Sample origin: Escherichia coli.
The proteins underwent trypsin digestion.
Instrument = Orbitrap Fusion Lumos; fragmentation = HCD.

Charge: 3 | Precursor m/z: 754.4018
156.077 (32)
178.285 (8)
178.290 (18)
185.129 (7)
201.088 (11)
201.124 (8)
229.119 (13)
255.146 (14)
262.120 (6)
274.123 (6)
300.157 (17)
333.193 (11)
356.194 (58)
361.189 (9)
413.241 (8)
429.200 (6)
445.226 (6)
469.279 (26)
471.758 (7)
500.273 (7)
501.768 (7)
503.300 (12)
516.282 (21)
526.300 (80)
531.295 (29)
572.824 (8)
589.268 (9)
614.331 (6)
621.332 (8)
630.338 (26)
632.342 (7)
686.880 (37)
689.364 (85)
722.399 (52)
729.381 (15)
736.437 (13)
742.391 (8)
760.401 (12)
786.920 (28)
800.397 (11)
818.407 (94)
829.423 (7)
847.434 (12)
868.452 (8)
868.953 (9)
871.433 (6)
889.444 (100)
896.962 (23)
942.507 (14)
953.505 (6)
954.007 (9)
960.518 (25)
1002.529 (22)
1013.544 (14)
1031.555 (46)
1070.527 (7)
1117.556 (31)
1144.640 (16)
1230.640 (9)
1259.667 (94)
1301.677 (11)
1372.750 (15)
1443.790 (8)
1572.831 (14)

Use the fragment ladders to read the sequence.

Given a precursor m/z of 754.4018 and a charge of 3+, the neutral mass equals 2260.184 Da.

Reading the y ions from the C-terminus, with water plus a proton (19.018) as the start:
y1 156.077: +137.059 = H
y2 255.146: +99.069 = V
y3 356.194: +101.048 = T
y4 469.279: +113.085 = L/I
y5 526.300: +57.021 = G
y6 689.364: +163.064 = Y
y7 818.407: +129.043 = E
y8 889.444: +71.037 = A
y9 1002.529: +113.085 = L/I
y10 1117.556: +115.027 = D
y11 1230.640: +113.084 = L/I
y12 1301.677: +71.037 = A
Between the last y ion and the whole peptide (MH+): 959.51 = a stretch of undetermined residues

From the N-terminus, the b series, with one proton (1.007) as its origin:
b(n) 262.120: +261.113 = a mass that would fit F + N
b(n) 361.189: +99.069 = V
b(n) 531.295: +170.106 = a mass that would fit A + V, or G + L/I
b(n) 632.342: +101.047 = T
b(n) 760.401: +128.059 = Q
b(n) 847.434: +87.033 = S
b(n) 960.518: +113.084 = L/I
b(n) 1031.555: +71.037 = A
b(n) 1144.640: +113.085 = L/I
b(n) 1259.667: +115.027 = D
b(n) 1372.750: +113.083 = L/I
b(n) 1443.790: +71.040 = A
b(n) 1572.831: +129.041 = E

Sequence with mass gaps: [gap 261.113]V[gap 170.106]TQSLALDLAEYGLTVH. Each L may be isoleucine.

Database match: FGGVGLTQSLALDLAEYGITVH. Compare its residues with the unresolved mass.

Gap 261.113 -> FGG (261.111)
Gap 170.106 -> GL (170.106)
Total: 2260.174 Da calculated, 2260.184 Da from the precursor.

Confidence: very strong
Fragment matches:
m/z 156.077: y(1)
m/z 255.146: y(2)
m/z 356.194: y(3)
m/z 469.279: y(4)
m/z 526.300: y(5)
m/z 689.364: y(6)
m/z 818.407: y(7)
m/z 889.444: y(8)
m/z 445.226: y(8)^2
m/z 1002.529: y(9)
m/z 501.768: y(9)^2
m/z 1117.556: y(10)
m/z 1230.640: y(11)
m/z 1301.677: y(12)
m/z 262.120: b(3)
m/z 361.189: b(4)
m/z 531.295: b(6)
m/z 632.342: b(7)
m/z 760.401: b(8)
m/z 847.434: b(9)
m/z 960.518: b(10)
m/z 1031.555: b(11)
m/z 1144.640: b(12)
m/z 1259.667: b(13)
m/z 1372.750: b(14)
m/z 1443.790: b(15)
m/z 1572.831: b(16)
m/z 800.397: y(7)-H2O
m/z 871.433: y(8)-H2O
m/z 614.331: b(7)-H2O
m/z 742.391: b(8)-H2O
m/z 829.423: b(9)-H2O
m/z 942.507: b(10)-H2O
m/z 1013.544: b(11)-H2O
m/z 333.193: a(4)
m/z 503.300: a(6)
m/z 185.129: internal-LA
m/z 201.088: internal-AE
m/z 201.124: internal-SL
m/z 229.119: internal-LD
m/z 300.157: internal-ALD
m/z 413.241: internal-LALD
m/z 429.200: internal-DLAE